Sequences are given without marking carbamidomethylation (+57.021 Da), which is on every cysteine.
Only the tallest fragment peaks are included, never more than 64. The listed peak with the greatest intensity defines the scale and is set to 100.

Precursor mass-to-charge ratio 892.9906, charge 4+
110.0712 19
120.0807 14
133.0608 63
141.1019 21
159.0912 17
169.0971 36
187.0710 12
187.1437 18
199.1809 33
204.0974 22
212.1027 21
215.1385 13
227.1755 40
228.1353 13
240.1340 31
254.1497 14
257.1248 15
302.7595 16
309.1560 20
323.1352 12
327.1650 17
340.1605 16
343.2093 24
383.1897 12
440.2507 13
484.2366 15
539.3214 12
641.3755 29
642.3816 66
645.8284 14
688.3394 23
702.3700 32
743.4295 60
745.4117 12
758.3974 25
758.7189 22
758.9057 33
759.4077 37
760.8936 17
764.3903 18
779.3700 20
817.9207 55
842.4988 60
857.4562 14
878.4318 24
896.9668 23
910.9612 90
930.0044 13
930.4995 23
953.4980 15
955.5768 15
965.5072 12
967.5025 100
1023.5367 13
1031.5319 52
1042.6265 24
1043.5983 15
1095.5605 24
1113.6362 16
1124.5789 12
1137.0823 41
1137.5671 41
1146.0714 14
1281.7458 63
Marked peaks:
y6+ 642.3816
y7+ 743.4295
y8+ 842.4988
y9+ 955.5768
y10+ 1042.6265
y11+ 1113.6362
y13+ 1281.7458
y13++ 641.3755
b2+ 227.1755
b14++ 702.3700
b15++ 758.9057
b19++ 930.0044
b20++ 965.5072
b17-NH3++ 857.4562
a2+ 199.1809
int(GGI) 228.1353
int(PAA) 240.1340
int(GVP) 254.1497
int(PAAS) 327.1650
int(PADV) 383.1897
int(PAASL) 440.2507
int(PAASLV) 539.3214
immonium H 110.0712
b15++ isotope 759.4077
b19++ isotope 930.4995
Sequences that fit: {"LLLADENGHVGGINLLTAGAMAGVPAASLVTPADVIK": 0.90}
Mass error: -0.0 ppm
Share of listed intensity explained: 41%
Species: Rattus norvegicus
Observed mass: 3567.933 Da

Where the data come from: Species in the dataset: Mus musculus and Rattus norvegicus. enzyme=trypsin.